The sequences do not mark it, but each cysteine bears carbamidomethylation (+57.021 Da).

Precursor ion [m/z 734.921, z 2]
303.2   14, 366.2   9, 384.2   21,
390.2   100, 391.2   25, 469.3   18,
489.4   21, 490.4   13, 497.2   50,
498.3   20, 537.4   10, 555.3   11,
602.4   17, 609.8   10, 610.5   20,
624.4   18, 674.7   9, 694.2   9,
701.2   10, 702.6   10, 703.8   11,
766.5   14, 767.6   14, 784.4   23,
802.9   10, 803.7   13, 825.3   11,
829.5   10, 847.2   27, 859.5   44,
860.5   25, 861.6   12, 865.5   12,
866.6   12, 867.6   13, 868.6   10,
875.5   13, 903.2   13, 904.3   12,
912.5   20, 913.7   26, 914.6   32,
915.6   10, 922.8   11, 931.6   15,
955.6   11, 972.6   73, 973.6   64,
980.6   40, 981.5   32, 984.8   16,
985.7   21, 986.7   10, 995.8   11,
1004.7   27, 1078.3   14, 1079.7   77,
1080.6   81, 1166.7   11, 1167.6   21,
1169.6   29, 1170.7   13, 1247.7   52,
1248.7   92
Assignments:
| m/z | ion |
|---|---|
| 303.2 | y3 |
| 390.2 | y4 |
| 489.4 | y5 |
| 602.4 | y6 |
| 859.5 | y8 |
| 972.6 | y9 |
| 384.2 | b3 |
| 497.2 | b4 |
| 610.5 | b5 |
| 867.6 | b7 |
| 980.6 | b8 |
| 1079.7 | b9 |
| 1166.7 | b10 |
| 366.2 | b3-18 |
| 1247.7 | b11-18 |
| 1248.7 | b11-17 |
| 469.3 | a4 |
| 391.2 | y4 isotope |
| 498.3 | b4 isotope |
| 860.5 | y8 isotope |
Candidate: [+27.9949]-LQNILEQIVSVGK
Posterior probability: 90%
Modified residues: formylation on the N-terminus; Theoretical neutral mass: 1467.8297 Da; Share of listed intensity explained: 49%; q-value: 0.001; Observed mass: 1467.827 Da

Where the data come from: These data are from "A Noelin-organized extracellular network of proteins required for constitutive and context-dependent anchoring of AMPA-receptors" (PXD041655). Organisms in this study: Mus musculus and Rattus norvegicus. Conditions of this sample: method: Orbitrap Elite, nanoLC-MS/MS, CID top-10, positive; genotype: wild type; treatment: affinity purification with anti-GluA1-4 antibody mix. Protein cleavage by trypsin. Precursor fragmentation: CID. MS2 resolution: low (0.5 m/z tolerance).